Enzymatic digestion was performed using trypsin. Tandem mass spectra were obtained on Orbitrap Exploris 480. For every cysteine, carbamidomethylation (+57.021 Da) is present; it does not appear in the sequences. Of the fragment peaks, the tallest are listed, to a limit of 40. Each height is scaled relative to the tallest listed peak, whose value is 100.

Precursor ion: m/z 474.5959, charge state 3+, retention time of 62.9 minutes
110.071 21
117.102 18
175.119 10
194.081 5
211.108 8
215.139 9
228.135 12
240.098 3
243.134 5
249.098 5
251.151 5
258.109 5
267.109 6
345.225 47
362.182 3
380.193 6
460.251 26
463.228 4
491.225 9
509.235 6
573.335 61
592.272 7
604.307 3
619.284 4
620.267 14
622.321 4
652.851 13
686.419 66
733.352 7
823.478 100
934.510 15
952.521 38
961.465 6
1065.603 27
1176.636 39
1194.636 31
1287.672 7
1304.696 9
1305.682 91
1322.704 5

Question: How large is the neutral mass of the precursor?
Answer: 1420.766 Da [(m/z − 1.00728) × 3].

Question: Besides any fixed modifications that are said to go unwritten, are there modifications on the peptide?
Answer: No modifications to list.

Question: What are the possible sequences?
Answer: {"VQELEHLIDGLR": 0.99}

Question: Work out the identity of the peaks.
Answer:
| m/z | ion |
|---|---|
| 110.071 | imm. H |
| 175.119 | y1 |
| 211.108 | b2-NH3 |
| 215.139 | int EL-CO |
| 228.135 | b2 |
| 240.098 | int QE-H2O |
| 243.134 | int EL |
| 249.098 | int EH-H2O |
| 251.151 | int HL |
| 258.109 | int QE |
| 267.109 | int EH |
| 345.225 | y3 |
| 362.182 | int LEH-H2O |
| 380.193 | int LEH |
| 460.251 | y4 |
| 509.235 | int ELEH |
| 573.335 | y5 |
| 652.851 | y11-H2O++ |
| 686.419 | y6 |
| 823.478 | y7 |
| 934.510 | y8-H2O |
| 952.521 | y8 |
| 1065.603 | y9 |
| 1176.636 | y10-H2O |
| 1304.696 | y11-H2O |
| 1305.682 | y11-NH3 |
| 1322.704 | y11 |

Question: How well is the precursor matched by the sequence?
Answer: By calculation the m/z is 474.5964, which means an error of -1.1 ppm.

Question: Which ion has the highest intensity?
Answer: The peak at m/z 823.478 is the ion y7, which here means the last 7 residues (HLIDGLR), charge 1+.

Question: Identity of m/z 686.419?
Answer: m/z 686.419 is identified as y6, representing the last 6 residues (LIDGLR), charge 1+.